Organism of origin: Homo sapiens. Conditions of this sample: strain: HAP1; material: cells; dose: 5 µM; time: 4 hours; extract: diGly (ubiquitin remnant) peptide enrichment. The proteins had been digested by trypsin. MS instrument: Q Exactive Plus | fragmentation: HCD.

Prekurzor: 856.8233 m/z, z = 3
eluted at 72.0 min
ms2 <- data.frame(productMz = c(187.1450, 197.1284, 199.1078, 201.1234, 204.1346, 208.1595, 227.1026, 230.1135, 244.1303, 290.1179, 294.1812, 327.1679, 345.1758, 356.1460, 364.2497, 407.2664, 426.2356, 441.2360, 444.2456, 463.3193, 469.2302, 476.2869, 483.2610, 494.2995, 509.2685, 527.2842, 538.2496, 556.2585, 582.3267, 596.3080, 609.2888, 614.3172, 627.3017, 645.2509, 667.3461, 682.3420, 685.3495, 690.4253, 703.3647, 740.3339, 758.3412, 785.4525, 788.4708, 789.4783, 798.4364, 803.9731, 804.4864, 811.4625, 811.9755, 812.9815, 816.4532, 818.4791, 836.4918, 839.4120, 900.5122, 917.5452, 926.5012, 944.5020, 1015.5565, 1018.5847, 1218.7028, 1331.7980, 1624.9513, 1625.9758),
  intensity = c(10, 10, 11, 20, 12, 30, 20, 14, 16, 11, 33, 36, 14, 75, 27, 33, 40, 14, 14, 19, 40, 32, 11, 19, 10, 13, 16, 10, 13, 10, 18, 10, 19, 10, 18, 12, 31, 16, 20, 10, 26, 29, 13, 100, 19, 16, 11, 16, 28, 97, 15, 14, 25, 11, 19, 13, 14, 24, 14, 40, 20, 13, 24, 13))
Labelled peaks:
m/z 208.1595: y2
m/z 364.2497: y4
m/z 463.3193: y5
m/z 789.4783: y8
m/z 917.5452: y9
m/z 1018.5847: y10
m/z 1218.7028: y12
m/z 1331.7980: y13
m/z 1624.9513: y16
m/z 812.9815: y16^2
m/z 244.1303: b3
m/z 345.1758: b4
m/z 444.2456: b5
m/z 703.3647: b8
m/z 816.4532: b9
m/z 944.5020: b10
m/z 900.5122: y9-NH3
m/z 803.9731: y16-H2O^2
m/z 327.1679: b4-H2O
m/z 426.2356: b5-H2O
m/z 527.2842: b6-H2O
m/z 614.3172: b7-H2O
m/z 685.3495: b8-H2O
m/z 798.4364: b9-H2O
m/z 926.5012: b10-H2O
m/z 197.1284: int(PV)
m/z 199.1078: int(PT)
m/z 201.1234: int(TV)
m/z 230.1135: int(TQ)
m/z 294.1812: int(PPV)
m/z 407.2664: int(PPVL)
m/z 483.2610: int(PTQVG)
m/z 494.2995: int(PPVLS)
m/z 582.3267: int(PTQVGV)
Putative peptide: TAATVTSALQPPVLSLTQPTQVGVGK[Label:2H(4)]
Est. probability: 0.99
Mods: a SILAC label on K26 | Elemental formula: C113H190[2H]4N30O37 | Explained intensity: 60% | Bonds covered: 14 of 25 | Protein match: Transcription initiation factor TFIID subunit 4 (TAF4, O00268) | Taxon: Homo sapiens | Observed mass: 2567.448 Da